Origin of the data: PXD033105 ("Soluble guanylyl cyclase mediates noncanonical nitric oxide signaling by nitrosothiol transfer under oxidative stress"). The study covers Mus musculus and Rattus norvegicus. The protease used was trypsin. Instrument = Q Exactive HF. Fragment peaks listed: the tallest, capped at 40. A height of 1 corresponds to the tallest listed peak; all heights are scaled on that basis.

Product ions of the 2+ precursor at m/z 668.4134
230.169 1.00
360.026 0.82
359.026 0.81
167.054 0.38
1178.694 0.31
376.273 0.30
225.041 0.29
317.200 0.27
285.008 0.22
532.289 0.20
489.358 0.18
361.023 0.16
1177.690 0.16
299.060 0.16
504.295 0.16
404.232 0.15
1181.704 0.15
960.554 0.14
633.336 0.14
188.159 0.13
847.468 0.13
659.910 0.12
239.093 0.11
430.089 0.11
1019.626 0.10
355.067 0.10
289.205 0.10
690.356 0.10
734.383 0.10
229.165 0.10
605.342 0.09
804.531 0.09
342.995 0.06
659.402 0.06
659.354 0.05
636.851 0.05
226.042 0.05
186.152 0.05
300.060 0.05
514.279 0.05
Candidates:
- (tmt)-SSQTTLLK(tmt) 0.99
Precursor mass error: -3.9 ppm
Bond coverage: 7 of 7
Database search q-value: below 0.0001
Species: Rattus norvegicus
Precursor neutral mass: 1334.812 Da
Peak annotations: 230.169 is cleaved tag; 289.205 is a1; 317.200 is b1; 376.273 is y1; 404.232 is b2; 489.358 is y2; 504.295 is a3; 514.279 is b3-H2O; 532.289 is b3; 605.342 is a4; 633.336 is b4; 659.402 is parent-H2O^2+; 734.383 is b5; 804.531 is y5; 847.468 is b6; 960.554 is b7; 1019.626 is y7